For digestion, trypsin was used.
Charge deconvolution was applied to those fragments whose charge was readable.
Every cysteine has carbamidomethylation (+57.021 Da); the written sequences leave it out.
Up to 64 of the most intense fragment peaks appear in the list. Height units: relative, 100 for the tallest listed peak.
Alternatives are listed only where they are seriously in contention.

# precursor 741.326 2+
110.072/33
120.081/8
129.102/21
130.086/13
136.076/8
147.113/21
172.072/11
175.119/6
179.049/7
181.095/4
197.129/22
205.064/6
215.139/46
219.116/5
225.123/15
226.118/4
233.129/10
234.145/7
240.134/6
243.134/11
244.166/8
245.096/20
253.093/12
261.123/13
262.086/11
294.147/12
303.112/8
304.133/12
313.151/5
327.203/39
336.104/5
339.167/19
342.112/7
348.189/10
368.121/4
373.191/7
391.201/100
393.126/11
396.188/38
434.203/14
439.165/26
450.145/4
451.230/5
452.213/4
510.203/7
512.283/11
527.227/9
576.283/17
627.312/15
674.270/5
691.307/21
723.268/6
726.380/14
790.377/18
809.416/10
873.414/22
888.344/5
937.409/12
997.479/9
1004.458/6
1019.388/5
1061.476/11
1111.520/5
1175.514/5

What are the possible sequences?
ELNGMM[Oxidation]VDGQPM[Oxidation]K (confidence 0.99)

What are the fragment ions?
- 147.113: y1
- 294.147: y2
- 391.201: y3
- 576.283: y5
- 691.307: y6
- 790.377: y7
- 937.409: y8
- 243.134: b2
- 129.102: y1-H2O
- 130.086: y1-NH3
- 327.203: y3-CH4SO
- 373.191: y3-H2O
- 512.283: y5-CH4SO
- 627.312: y6-CH4SO
- 726.380: y7-CH4SO
- 873.414: y8-CH4SO
- 1004.458: y9-CH4SO
- 1061.476: y10-CH4SO
- 1175.514: y11-CH4SO
- 225.123: b2-H2O
- 339.167: b3-H2O
- 396.188: b4-H2O
- 527.227: b5-H2O
- 674.270: b6-H2O
- 215.139: a2
- 172.072: internal NG
- 226.118: internal QP
- 245.096: internal PM[Oxidation]
- 303.112: internal NGM
- 336.104: internal GMM[Oxidation]
- 450.145: internal NGMM[Oxidation]